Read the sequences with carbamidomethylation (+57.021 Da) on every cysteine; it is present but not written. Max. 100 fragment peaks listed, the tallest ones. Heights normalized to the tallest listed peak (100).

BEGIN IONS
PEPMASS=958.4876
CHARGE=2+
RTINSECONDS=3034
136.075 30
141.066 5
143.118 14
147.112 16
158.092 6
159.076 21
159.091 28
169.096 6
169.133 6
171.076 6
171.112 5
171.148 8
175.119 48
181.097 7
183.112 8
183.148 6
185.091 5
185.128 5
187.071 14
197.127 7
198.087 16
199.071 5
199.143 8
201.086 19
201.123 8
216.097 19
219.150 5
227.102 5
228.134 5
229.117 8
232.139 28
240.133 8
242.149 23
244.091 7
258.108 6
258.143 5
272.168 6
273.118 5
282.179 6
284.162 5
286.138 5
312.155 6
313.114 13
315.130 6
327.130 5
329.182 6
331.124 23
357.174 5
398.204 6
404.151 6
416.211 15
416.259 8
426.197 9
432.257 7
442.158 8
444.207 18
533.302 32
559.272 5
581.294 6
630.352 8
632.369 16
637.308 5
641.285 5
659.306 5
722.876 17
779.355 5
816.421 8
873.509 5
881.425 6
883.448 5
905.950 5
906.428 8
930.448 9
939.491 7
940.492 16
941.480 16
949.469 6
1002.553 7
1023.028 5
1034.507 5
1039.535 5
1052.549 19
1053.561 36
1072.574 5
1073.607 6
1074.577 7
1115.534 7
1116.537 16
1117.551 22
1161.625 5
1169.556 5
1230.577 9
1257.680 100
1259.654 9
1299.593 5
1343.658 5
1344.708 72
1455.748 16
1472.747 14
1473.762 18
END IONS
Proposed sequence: GGTDLQSPSAEQLVTTVGR (99%)
Modified residues: none | Error: -2.1 ppm | Intensity explained: 44% | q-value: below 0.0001 | Source protein: DUF985 domain-containing protein (PHATRDRAFT_49552, B7GB07) | Taxon: Phaeodactylum tricornutum | Measured neutral mass: 1914.961 Da | Stretches of unproven order: G1-T3, P8-A10, Q12-L13, T16-V17
Assigned peaks: 158.092 (y(1)-NH3) | 175.119 (y(1)) | 198.087 (b(3)-H2O) | 216.097 (b(3)) | 232.139 (y(2)) | 240.133 (internal TVG-H2O) | 258.143 (internal TVG) | 313.114 (b(4)-H2O) | 329.182 (internal LQS) | 331.124 (b(4)) | 357.174 (internal DLQ) | 416.211 (a(5)) | 426.197 (b(5)-H2O) | 432.257 (y(4)) | 444.207 (b(5)) | 533.302 (y(5)) | 632.369 (y(6)) | 641.285 (b(7)-H2O) | 659.306 (b(7)) | 873.509 (y(8)) | 949.469 (prec-H2O(2+)) | 1002.553 (y(9)) | 1257.680 (y(12)) | 1344.708 (y(13)) | 1455.748 (y(14)-NH3) | 1472.747 (y(14)) | 1473.762 (y(14) 13C)

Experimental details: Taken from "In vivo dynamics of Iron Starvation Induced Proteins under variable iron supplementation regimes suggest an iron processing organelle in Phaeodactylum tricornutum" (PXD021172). Sample from Phaeodactylum tricornutum. Enzyme: trypsin. Run on Q Exactive Plus.